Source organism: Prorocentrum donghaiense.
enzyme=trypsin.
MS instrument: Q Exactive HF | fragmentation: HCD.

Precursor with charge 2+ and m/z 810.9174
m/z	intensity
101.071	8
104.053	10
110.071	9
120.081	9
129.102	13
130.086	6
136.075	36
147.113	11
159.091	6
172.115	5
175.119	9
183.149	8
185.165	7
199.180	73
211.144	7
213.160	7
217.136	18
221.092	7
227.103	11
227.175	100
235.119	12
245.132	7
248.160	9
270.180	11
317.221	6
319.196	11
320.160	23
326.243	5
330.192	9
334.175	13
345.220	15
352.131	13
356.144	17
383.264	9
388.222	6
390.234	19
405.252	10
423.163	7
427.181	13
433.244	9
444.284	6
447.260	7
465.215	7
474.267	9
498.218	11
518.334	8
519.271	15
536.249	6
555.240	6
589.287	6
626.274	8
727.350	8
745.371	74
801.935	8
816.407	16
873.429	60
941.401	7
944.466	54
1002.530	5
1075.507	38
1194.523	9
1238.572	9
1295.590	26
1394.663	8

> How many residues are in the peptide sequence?
Number of residues: 16.

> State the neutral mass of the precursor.
Result 1619.820 Da; calc: (m/z − 1.00728) × 2.

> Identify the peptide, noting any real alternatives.
LLVGYMAGAPEEAATK
Chance of being right: 0.99

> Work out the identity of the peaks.
104.053 (immonium M) | 129.102 (y1-H2O+) | 130.086 (y1-NH3+) | 136.075 (immonium Y) | 147.113 (y1+) | 185.165 (int(LV-CO)) | 199.180 (a2+) | 213.160 (int(LV)) | 221.092 (int(GY)) | 227.103 (int(PE)) | 227.175 (b2+) | 248.160 (y2+) | 270.180 (int(LVG)) | 319.196 (y3+) | 320.160 (int(VGY)) | 326.243 (b3+) | 352.131 (int(GYM)) | 356.144 (int(PEE)) | 383.264 (b4+) | 390.234 (y4+) | 427.181 (int(APEE)) | 433.244 (int(LVGY)) | 498.218 (int(PEEAA)) | 519.271 (y5+) | 745.371 (y7+) | 816.407 (y8+) | 873.429 (y9+) | 944.466 (y10+) | 1075.507 (y11+) | 1238.572 (y12+) | 1295.590 (y13+) | 1394.663 (y14+)

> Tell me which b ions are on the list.
b2, b3 and b4.